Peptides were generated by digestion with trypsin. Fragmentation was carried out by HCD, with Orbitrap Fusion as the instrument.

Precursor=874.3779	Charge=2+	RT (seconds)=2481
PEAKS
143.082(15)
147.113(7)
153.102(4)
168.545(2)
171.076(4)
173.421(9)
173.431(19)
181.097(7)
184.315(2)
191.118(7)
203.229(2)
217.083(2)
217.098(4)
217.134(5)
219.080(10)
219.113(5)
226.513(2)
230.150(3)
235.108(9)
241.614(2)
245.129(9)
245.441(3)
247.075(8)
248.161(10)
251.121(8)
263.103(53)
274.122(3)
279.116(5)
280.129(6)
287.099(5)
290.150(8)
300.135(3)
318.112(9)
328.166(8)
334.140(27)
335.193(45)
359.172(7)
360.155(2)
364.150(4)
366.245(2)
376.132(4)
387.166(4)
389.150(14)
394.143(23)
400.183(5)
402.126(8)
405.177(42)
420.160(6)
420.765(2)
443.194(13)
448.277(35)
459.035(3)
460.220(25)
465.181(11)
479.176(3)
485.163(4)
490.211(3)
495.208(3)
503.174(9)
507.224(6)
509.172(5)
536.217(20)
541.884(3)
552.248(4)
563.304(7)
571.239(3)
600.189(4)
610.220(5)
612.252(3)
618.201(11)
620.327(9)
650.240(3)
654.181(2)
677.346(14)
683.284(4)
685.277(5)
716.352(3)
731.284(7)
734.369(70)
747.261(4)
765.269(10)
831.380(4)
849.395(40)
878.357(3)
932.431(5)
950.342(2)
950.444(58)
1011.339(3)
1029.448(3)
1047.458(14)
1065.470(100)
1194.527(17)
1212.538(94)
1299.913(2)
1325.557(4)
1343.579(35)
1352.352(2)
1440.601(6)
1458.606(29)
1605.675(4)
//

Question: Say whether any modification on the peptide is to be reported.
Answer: No.

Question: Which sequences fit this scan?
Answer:
1. AAFDMFDTDGGGDISTK, 99%

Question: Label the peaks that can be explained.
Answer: y1 147.113, y2 248.161, y3 335.193, y4 448.277, y5 563.304, y6 620.327, y7 677.346, y8 734.369, y9 849.395, y10 950.444, y11 1065.470, y12 1212.538, y13 1343.579, y14 1458.606, y15 1605.675, b2 143.082, b3 290.150, b4 405.177, b5 536.217, b6 683.284, y2-H2O 230.150, y8-H2O 716.352, y8-NH3^2 359.172, y9-H2O 831.380, y10-H2O 932.431, y11-H2O 1047.458, y12-H2O 1194.527, y13-H2O 1325.557, y14-H2O 1440.601, b4-H2O 387.166, internal AF-CO 191.118, internal DT 217.083, internal DM-CO 219.080, internal AF 219.113, internal FD-CO 235.108, internal DM 247.075, internal MF-CO 251.121, internal FD 263.103, internal MF 279.116, internal DGGG 287.099, internal AFD 334.140, internal FDT 364.150, internal FDM 394.143, internal AFDM 465.181, internal FDTD 479.176, internal DMFD 509.172

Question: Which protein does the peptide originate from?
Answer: Troponin C, skeletal muscle (tnnc, B5DG86, Salmo salar), residues 22 to 38 (shared; other genes: 1).